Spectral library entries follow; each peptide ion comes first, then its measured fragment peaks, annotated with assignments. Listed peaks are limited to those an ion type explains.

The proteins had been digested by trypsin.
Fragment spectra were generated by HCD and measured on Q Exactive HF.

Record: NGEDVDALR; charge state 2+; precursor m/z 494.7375
158.092 16.9 = y1-NH3
172.072 15.7 = b2
175.119 100.0 = y1
283.104 19.9 = b3-H2O
288.203 12.8 = y2
359.239 24.5 = y3
474.267 39.6 = y4
573.339 22.1 = y5
688.363 46.7 = y6
817.407 12.7 = y7
874.425 13.5 = y8
Conf.: 0.99